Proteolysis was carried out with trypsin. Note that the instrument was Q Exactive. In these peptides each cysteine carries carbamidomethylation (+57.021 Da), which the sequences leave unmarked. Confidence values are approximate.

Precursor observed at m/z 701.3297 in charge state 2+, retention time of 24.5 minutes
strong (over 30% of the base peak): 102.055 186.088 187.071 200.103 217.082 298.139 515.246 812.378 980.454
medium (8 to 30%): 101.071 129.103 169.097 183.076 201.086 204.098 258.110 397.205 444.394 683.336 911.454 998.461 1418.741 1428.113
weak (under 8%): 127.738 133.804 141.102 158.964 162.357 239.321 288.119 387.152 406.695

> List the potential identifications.
KQEEPAEVSEAQG
Confidence: confident, 99%

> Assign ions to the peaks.
b(7)+ (812.38) | y(2)-NH3+ (187.07) | y(2)-H2O+ (186.09) | EPA internal (298.14) | imm. E (102.06) | SE internal (217.08) | AQ internal (200.10) | b(4)+ (515.25) | y(2)+ (204.10) | PA internal (169.10) | PAEV internal (397.21) | b(8)+ (911.45) | imm. Q (101.07) | b(6)+ (683.34) | y(3)-NH3+ (258.11) | AE-H2O internal (183.08) | AE internal (201.09) | SEA internal (288.12) | b(7)++ (406.70) | PA-CO internal (141.10) | y(4)-NH3+ (387.15)

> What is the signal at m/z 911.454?
m/z 911.454 = b(8)+; the first 8 residues (KQEEPAEV), charge 1+.

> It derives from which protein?
RNA-binding protein (FUT82_05415, A0A0B7GU21, Treponema phagedenis), residues 173 to 185.

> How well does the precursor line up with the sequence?
Error in ppm: +2.1 (calculated m/z 701.3283).